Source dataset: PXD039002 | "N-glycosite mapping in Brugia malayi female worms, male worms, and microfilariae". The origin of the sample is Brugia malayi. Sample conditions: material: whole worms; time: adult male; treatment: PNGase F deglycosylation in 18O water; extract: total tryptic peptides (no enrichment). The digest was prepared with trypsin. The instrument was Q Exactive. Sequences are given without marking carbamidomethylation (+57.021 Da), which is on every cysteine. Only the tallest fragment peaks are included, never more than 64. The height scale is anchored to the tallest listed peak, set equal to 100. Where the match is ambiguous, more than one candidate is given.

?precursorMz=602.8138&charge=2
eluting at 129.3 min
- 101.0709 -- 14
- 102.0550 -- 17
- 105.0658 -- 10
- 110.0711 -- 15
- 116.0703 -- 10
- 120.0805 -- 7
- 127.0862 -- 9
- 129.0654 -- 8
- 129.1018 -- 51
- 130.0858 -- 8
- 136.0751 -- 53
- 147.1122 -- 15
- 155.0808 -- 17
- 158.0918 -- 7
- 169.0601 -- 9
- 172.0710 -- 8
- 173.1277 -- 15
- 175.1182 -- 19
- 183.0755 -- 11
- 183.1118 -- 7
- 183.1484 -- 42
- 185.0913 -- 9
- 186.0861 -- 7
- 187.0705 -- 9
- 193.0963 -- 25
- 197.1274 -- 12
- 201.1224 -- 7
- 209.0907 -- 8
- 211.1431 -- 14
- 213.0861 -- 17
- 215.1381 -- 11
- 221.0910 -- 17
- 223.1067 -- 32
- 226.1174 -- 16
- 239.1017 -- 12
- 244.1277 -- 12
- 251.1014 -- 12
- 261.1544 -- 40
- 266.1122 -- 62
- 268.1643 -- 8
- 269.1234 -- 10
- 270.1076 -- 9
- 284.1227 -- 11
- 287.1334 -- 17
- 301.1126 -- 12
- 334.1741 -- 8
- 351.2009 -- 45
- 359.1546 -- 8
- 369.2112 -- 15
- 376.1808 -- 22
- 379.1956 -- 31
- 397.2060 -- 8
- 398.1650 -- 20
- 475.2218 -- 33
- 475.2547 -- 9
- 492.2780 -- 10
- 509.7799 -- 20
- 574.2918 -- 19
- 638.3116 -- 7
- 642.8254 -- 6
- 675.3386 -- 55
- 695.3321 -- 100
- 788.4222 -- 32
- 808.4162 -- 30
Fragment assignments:
y1 +K	147.1122
y2 +N	261.1544
y3 +D	376.1808
y5 +YV	638.3116
y6 +G	695.3321
y7 +L	808.4162
y9^2 +PL	509.7799
b2 +EG	187.0705
b3 +P	284.1227
b4 +L	397.2060
y1-H2O	129.1018
y1-NH3	130.0858
y2-NH3	244.1277
y3-NH3	359.1546
b2-H2O	169.0601
b3-H2O	266.1122
b4-H2O	379.1956
b5-H2O	492.2780
a1	102.0550
a4	369.2112
internal GPL	268.1643
internal LGY	334.1741
imm. Y	136.0751
Ranked matches: {"EGPLLGYVDNK": "99%"}
Theoretical neutral mass: 1203.6136 Da
Error: -0.4 ppm
Matched intensity: 45%
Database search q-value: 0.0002
Organism: Brugia malayi
Precursor neutral mass: 1203.613 Da